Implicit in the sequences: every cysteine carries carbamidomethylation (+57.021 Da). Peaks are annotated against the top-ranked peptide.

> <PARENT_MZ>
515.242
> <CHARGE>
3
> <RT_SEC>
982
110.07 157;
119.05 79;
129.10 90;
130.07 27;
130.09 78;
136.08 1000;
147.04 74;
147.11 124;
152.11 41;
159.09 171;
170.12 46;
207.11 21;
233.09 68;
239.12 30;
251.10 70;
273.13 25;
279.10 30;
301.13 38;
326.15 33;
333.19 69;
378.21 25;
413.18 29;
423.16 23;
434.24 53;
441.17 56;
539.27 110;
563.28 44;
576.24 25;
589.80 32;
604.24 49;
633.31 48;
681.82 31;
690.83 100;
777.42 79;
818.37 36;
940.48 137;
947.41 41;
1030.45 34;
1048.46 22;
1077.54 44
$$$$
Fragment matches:
| m/z | ion |
|---|---|
| 110.07 | imm. H |
| 129.10 | y1-H2O |
| 130.09 | y1-NH3 |
| 136.08 | imm. Y |
| 147.11 | y1 |
| 159.09 | imm. W |
| 239.12 | int TH |
| 251.10 | a2 |
| 273.13 | int HY-CO |
| 279.10 | b2 |
| 301.13 | int HY |
| 326.15 | int STH |
| 333.19 | y2 |
| 378.21 | int YK(+86.04) |
| 434.24 | y3 |
| 441.17 | int DSTH |
| 539.27 | y7^2 |
| 563.28 | y4 |
| 576.24 | a5 |
| 589.80 | y8^2 |
| 604.24 | b5 |
| 633.31 | y9^2 |
| 681.82 | y10-H2O^2 |
| 690.83 | y10^2 |
| 777.42 | y5 |
| 940.48 | y6 |
| 1077.54 | y7 |
Top hit: YDSTHYK(+86.04)ETWK (confidence 0.90)
PTMs: hydroxyisobutyrylation on K7 | Cleavages seen: 10 of 10 | Protein match: Aldo-keto reductase family 1 member A1 (Akr1a1, Q9JII6) | Position in protein: 135-145 | Taxon: Mus musculus

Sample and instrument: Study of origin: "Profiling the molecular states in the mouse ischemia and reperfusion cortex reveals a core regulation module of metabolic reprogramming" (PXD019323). Sample organism: Mus musculus. The proteins were cleaved with trypsin. Instrument: Q Exactive Plus; fragmentation: HCD.